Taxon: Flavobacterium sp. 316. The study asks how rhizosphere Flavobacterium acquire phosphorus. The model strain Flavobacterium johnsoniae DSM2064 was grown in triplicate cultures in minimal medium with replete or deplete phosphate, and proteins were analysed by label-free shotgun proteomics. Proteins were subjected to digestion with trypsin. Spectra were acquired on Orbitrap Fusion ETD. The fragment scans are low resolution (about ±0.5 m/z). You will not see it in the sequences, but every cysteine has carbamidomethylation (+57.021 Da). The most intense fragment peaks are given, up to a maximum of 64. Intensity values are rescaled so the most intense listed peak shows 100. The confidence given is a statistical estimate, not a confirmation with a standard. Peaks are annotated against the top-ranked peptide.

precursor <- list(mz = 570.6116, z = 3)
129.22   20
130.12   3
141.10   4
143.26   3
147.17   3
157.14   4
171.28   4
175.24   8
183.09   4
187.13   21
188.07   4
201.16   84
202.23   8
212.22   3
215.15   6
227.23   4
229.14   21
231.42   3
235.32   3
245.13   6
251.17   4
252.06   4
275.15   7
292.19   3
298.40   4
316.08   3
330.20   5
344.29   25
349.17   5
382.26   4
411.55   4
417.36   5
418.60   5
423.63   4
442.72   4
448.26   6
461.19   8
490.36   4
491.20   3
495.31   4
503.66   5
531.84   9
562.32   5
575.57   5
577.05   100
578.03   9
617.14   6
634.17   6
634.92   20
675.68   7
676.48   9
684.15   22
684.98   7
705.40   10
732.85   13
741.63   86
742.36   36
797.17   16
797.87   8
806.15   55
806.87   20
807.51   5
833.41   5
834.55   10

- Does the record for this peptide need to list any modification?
  No, there is none to report.

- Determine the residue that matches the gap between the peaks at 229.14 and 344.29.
  The peaks are 115.15 apart, matching aspartate (D) with residue mass 115.03.

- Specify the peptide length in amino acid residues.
  Residues: 15.

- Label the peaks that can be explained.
  175.24 = y1 | 201.16 = a2 | 229.14 = b2 | 344.29 = b3 | 490.36 = y4 | 531.84 = b9^2 | 577.05 = y10^2 | 684.15 = y12^2 | 705.40 = y7 | 741.63 = y13^2 | 797.17 = y14-H2O^2 | 806.15 = y14^2 | 833.41 = y8

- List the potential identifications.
  * VEDVDYRKGSASNNR: 0.99

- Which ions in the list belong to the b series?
  b2, b3 and b9.